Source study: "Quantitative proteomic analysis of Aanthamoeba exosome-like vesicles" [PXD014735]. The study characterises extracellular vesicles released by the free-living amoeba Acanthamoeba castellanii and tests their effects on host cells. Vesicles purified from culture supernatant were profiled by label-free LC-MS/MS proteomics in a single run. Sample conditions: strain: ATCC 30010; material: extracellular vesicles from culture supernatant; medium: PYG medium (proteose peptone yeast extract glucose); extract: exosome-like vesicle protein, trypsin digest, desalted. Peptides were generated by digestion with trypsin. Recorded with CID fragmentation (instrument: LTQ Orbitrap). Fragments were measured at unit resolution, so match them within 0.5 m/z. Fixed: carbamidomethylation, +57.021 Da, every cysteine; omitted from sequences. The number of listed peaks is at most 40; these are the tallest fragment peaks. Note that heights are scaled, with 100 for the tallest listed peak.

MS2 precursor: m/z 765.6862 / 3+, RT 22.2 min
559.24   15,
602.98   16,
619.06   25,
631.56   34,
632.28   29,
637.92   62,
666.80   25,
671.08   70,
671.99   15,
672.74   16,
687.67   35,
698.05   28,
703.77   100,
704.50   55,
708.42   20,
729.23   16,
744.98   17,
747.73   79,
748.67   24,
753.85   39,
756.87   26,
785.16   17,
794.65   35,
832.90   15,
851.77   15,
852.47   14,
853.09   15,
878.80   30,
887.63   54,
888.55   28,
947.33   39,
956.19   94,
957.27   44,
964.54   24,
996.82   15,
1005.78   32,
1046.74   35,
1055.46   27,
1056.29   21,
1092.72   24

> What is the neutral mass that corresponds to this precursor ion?
Using (m/z − 1.00728) × 3, the mass is 2294.037 Da.

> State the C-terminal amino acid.
Lysine, i.e. K.

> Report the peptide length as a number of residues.
The peptide has 24 residues.

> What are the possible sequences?
SVVVHADVDHGSGAGCDQAGTAGK
Confidence: 99%

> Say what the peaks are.
559.24 b11++, 619.06 y14++, 637.92 y20+++, 666.80 b14++, 671.08 y21+++, 687.67 y15++, 708.42 b7, 744.98 y16++, 747.73 y8, 748.67 y8 isotope, 794.65 y17++, 887.63 y19++, 956.19 y20++, 964.54 y10, 1005.78 y21++, 1046.74 b22++, 1055.46 y22++, 1092.72 y12

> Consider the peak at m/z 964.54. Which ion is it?
mz=964.54; ion=y10; description=the last 10 residues (GCDQAGTAGK), charge 1+

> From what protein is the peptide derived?
Superoxide dismutase [cu-zn], putative (ACA1_019360, L8HHC8), residues 328 to 351.